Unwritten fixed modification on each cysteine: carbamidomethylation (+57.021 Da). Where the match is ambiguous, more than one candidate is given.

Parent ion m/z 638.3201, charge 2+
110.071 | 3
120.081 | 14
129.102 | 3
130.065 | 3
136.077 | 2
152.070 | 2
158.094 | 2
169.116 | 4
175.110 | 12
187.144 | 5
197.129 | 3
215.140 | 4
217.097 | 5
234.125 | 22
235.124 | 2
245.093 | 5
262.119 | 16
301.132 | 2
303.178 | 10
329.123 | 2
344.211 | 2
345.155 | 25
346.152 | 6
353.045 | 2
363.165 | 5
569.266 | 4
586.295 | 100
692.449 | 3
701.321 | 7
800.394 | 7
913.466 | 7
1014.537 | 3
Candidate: NFTIVDPGEQR, very strong, 99%
Precursor mass error: +0.1 ppm | Bonds covered: 6 of 10
Fragment assignments: 120.081 F immonium, 158.094 y1-NH3, 187.144 internal-TI-CO, 197.129 internal-TI-H2O, 215.140 internal-TI, 234.125 a2, 245.093 b2-NH3, 262.119 b2, 303.178 y2, 345.155 b3-H2O, 363.165 b3, 569.266 y5-NH3, 586.295 y5, 701.321 y6, 800.394 y7, 913.466 y8, 1014.537 y9

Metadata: The study's record names Streptococcus pneumoniae TIGR4 and Streptococcus pneumoniae D39. Peptides were produced with trypsin as the protease. MS instrument: Q Exactive HF.